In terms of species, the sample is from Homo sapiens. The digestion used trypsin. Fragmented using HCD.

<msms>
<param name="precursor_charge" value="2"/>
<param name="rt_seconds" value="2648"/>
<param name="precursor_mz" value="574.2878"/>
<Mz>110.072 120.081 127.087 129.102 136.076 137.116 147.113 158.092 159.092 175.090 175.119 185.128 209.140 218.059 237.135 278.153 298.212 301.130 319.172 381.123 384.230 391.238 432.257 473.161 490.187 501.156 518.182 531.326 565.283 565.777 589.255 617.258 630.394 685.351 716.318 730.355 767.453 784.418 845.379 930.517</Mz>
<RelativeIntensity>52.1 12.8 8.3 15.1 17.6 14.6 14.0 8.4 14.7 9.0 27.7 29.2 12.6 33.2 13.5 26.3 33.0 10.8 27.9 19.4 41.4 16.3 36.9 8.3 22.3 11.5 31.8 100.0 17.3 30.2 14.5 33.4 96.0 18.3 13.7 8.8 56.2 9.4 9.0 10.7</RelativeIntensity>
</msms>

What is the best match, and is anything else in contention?
C[Carbamidomethyl]GYHVVIGSR (very strong, 99%)

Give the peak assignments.
110.07: immonium H
136.08: immonium Y
158.09: y1-NH3
175.12: y1
209.14: int(HV-CO)
218.06: b2
237.14: int(HV)
301.13: int(YH)
319.17: y3
381.12: b3
384.23: y7 2+
432.26: y4
490.19: a4
518.18: b4
531.33: y5
565.28: p-H2O 2+
565.78: p-NH3 2+
630.39: y6
716.32: b6
767.45: y7
930.52: y8